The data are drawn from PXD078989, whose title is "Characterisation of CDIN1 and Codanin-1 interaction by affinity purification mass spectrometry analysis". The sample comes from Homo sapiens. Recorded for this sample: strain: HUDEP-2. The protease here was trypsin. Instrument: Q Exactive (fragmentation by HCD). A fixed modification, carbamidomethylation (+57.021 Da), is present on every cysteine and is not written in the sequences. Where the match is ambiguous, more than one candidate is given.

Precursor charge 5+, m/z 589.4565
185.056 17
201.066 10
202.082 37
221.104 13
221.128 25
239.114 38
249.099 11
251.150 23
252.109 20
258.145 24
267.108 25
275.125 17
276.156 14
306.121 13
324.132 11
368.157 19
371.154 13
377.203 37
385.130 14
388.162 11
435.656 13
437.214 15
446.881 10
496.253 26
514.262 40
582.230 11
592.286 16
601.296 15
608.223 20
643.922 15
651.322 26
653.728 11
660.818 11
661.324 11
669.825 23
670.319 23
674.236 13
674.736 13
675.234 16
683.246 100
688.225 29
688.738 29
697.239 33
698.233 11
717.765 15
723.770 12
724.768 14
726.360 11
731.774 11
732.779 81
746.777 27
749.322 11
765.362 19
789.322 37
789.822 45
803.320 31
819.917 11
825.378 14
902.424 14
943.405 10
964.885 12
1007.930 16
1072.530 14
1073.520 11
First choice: SNWEAGNTFTCSVLHEGLHNHHTEK and a calcium ion in place of two protons (+37.947 Da), position not fixed by the fragments
Est. probability: 0.90
Observed mass: 2942.246 Da
Annotation:
* 185.056 = b2-NH3
* 202.082 = b2
* 258.145 = y2-H2O
* 276.156 = y2
* 306.121 = internal-HEG-H2O
* 324.132 = internal-HEG
* 368.157 = internal-HTE
* 377.203 = y3
* 388.162 = b3
* 437.214 = internal-LHEG
* 446.881 = y11³⁺
* 496.253 = y4-H2O
* 514.262 = y4
* 592.286 = y10-H2O²⁺
* 601.296 = y10²⁺
* 651.322 = y5
* 660.818 = y11-H2O²⁺
* 661.324 = y11-H2O²⁺ M+1
* 669.825 = y11²⁺
* 726.360 = y12²⁺
* 765.362 = y6
* 902.424 = y7
* 964.885 = b17²⁺
* 1072.530 = y9